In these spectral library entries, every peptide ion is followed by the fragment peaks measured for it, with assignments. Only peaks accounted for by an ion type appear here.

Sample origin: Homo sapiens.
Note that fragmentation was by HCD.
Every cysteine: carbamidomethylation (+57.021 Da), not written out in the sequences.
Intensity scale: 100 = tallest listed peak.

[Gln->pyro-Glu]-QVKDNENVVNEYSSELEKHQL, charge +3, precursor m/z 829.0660
101.071	17	Imm-Q
102.055	26	Imm-E
110.071	22	Imm-H
136.075	100	Imm-Y
183.112	12	a2
214.118	26	int(NV)
216.097	12	int(NE-CO)
226.081	18	int(NE-H2O)
242.149	28	y2-H2O
243.131	21	y2-NH3
244.091	37	int(NE)
260.158	12	y2
266.122	11	int(HQ)
343.160	16	int(ENV)
397.218	39	y3
454.227	19	b4
455.714	21	b8++
492.260	11	y8++
525.312	25	y4
535.775	19	y9++
568.273	13	b5
617.307	16	y10++
626.791	34	b11++
654.357	20	y5
697.309	18	b6
738.850	18	y12++
767.441	21	y6
788.384	11	y13++
794.328	20	b7-NH3
811.357	66	b7
823.391	19	prec-NH3+++
882.433	10	a8
893.396	22	b8-NH3
910.423	57	b8
983.513	28	y8
992.467	15	b9-NH3
1009.491	20	b9
1070.542	49	y9
1104.510	17	b19-H2O++
1123.536	14	b10
1233.610	22	y10
1235.555	10	b11-NH3
1252.576	20	b11
1476.692	17	y12
How sure: firm

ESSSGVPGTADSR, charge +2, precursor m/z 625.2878
102.055	1	a1
175.119	1	y1
189.087	2	a2
199.072	4	b2-H2O
214.082	2	int(SSG-H2O)
217.082	2	b2
232.093	2	int(SSG)
244.129	1	int(SGV)
262.151	13	y2
274.104	1	int(ADS)
286.103	4	b3-H2O
331.161	2	int(SSGV)
352.172	8	y7++
373.136	2	b4-H2O
430.157	7	b5-H2O
442.193	3	int(PGTAD)
448.167	3	b5
519.241	4	a6
529.226	4	b6-H2O
547.236	3	b6
606.285	3	y6
685.328	2	y7-H2O
686.312	2	y7-NH3
703.337	100	y7
802.407	3	y8
859.428	7	y9
946.461	5	y10
1033.492	4	y11
How sure: firm

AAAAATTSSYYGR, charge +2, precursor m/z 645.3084
115.087	14	a2
136.075	2	Imm-Y
143.081	37	b2
173.092	3	int(AT)
175.119	4	y1
214.118	65	b3
226.118	3	int(AAT-H2O)
232.140	6	y2
244.128	2	int(AAT)
257.160	15	a4
285.155	37	b4
315.165	4	int(AAAT)
328.197	9	a5
356.192	10	b5
378.176	3	y3-NH3
395.203	9	y3
439.229	6	b6-H2O
457.242	3	b6
494.229	8	y9-H2O++
529.746	5	y10-H2O++
540.277	3	b7-H2O
541.239	2	y4-NH3
558.267	10	y4
565.267	7	y11-H2O++
600.783	2	y12-H2O++
636.307	4	prec-H2O++
714.324	2	y6-H2O
732.328	46	y6
815.365	2	y7-H2O
833.376	59	y7
916.415	4	y8-H2O
917.403	3	y8-NH3
934.424	100	y8
987.450	13	y9-H2O
1005.461	76	y9
1058.485	5	b11
1076.500	30	y10
1147.535	14	y11
How sure: firm

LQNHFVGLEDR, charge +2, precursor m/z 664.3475
110.073	35	Imm-H
120.082	9	Imm-F
175.121	64	y1
215.141	7	int(LE-CO)
224.117	9	int(NH-CO)
225.125	7	b2-NH3
242.152	22	b2
243.136	9	int(LE)
252.112	17	int(NH)
290.149	52	y2
356.194	8	b3
419.193	16	y3
465.262	12	a4
486.753	25	y8++
493.257	14	b4
532.280	8	y4
535.266	10	y9-NH3++
543.776	22	y9++
572.277	7	y5-NH3
589.300	99	y5
598.800	13	y10-H2O++
599.294	19	y10-NH3++
612.333	10	a5
640.328	16	b5
655.835	18	prec-NH3++
688.369	100	y6
739.396	10	b6
835.438	94	y7
972.499	33	y8
1069.519	9	y9-NH3
1086.544	43	y9
1153.573	6	b10
1214.599	8	y10
How sure: firm